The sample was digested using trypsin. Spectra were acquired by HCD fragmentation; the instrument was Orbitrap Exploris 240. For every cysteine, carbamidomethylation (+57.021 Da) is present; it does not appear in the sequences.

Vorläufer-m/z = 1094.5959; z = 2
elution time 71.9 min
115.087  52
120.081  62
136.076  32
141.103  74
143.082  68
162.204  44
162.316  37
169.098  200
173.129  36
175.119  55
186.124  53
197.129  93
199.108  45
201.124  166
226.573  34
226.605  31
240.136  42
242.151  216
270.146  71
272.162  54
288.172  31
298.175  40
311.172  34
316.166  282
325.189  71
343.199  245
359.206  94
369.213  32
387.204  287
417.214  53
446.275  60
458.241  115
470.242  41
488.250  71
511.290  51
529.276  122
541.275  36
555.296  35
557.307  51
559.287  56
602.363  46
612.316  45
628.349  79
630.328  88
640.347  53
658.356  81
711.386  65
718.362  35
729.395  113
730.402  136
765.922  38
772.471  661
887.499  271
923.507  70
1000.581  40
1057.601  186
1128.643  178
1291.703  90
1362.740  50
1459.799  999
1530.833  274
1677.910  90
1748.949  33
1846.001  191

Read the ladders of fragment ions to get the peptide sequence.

The 2+ precursor ion, m/z 1094.5959, has neutral mass 2187.177 Da.

y-ion series, C-terminus onward, starting at 19.018 (water plus a proton):
y1 175.119: +156.101 = R
y 446.275: +271.156 = a gap (residues unknown)
y 602.363: +156.088 = maybe R, or G + V; order not shown
y 772.471: +170.108 = maybe A + V, or G + L/I; order not shown
y 887.499: +115.028 = tentatively D
y 1000.581: +113.082 = L/I
y 1057.601: +57.020 = G
y 1128.643: +71.042 = A
y 1291.703: +163.060 = Y
y 1362.740: +71.037 = A
y 1459.799: +97.059 = P
y 1530.833: +71.034 = A
y 1677.910: +147.077 = F
y 1748.949: +71.039 = A
y 1846.001: +97.052 = P
Final y -> MH+: 342.18 = maybe R + W; order not shown

In the b series, reading runs from the N-terminus and begins at a proton (1.007):
b2 143.082: +142.075 = tentatively A + A
b3 242.151: +99.069 = V
b4 343.199: +101.048 = T
b6 511.290: +168.091 = maybe A + P; order not shown
b7 658.356: +147.066 = F
b8 729.395: +71.039 = A

That gives [gap 142.075]VTPAFAPAYAGL[gap 115.028][gap 170.108][gap 156.088][gap 271.156]R; these steps do not settle the rest. Mass does not tell L from I, so L stands for either.

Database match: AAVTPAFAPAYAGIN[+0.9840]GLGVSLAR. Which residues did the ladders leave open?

142.075: AA, 142.074 by calculation
115.028: N[+0.9840], 115.027 by calculation
170.108: GL, 170.106 by calculation
156.088: GV, 156.090 by calculation
271.156: SLA, 271.153 by calculation
Its calculated mass is 2187.169 Da, and the precursor gives 2187.177.

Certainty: 99%
Interpreted peaks:
ion	m/z
a2	115.087
F immonium	120.081
Y immonium	136.076
int PA-CO	141.103
b2	143.082
int PA	169.098
int VT-CO	173.129
y1	175.119
int TP	199.108
int VT	201.124
int APA	240.136
b3	242.151
int TPA	270.146
int AVT	272.162
int VTP	298.175
int PAF	316.166
b4-H2O	325.189
b4	343.199
int AVTP	369.213
int PAFA	387.204
int TPAF	417.214
y4	446.275
b6	511.290
int PAFAPA	555.296
y6	602.363
b7-H2O	640.347
b7	658.356
b8-H2O	711.386
b8	729.395
y15^2	730.402
y16^2	765.922
y8	772.471
y9	887.499
y19^2	923.507
y10	1000.581
y11	1057.601
y12	1128.643
y13	1291.703
y14	1362.740
y15	1459.799
y16	1530.833
y17	1677.910
y18	1748.949
y19	1846.001